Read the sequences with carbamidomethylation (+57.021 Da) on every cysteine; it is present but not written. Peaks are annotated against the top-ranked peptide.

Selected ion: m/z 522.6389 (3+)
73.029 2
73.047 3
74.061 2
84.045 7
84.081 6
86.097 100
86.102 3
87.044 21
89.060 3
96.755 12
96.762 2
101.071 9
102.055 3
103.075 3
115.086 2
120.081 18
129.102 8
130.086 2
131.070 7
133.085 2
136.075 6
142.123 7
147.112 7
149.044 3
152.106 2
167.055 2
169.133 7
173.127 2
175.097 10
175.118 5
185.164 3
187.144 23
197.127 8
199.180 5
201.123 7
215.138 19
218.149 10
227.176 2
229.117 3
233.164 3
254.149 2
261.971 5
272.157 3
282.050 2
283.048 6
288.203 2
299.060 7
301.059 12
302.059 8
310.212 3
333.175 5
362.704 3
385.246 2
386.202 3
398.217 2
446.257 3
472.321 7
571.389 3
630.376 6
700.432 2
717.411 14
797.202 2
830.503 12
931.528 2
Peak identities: {"175.118": "y1", "288.203": "y2", "472.321": "y4", "571.389": "y5", "700.432": "y6", "386.202": "b4", "101.071": "a1", "84.045": "Imm-E-H2O", "86.097": "Imm-L/I", "102.055": "Imm-E"}
Top candidate: QSVAPLQAAEVAIIR, probable
PTMs: none
Molecular formula: C69H120N20O21
Precursor error: +0.8 ppm
Explained intensity: 30%
Cleavages seen: 6 of 14
Protein: AAA+ ATPase domain-containing protein (TRIADDRAFT_20411, B3RPT9)
Location: 1190-1204
Likely also present: LTLSALIDAK (2+, m/z 522.82): y1 147.112, b2 215.138, y2 218.149, y3 333.175, y4 446.257, y6 630.376, y7 717.411

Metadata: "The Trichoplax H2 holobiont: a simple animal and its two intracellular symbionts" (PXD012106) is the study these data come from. Source species: Trichoplax sp. H2. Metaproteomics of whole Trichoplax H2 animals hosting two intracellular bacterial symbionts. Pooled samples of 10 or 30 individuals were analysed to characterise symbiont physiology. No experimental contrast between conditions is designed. Sample conditions: material: whole animals. The protease here was trypsin. Spectra were recorded on Q Exactive using HCD fragmentation.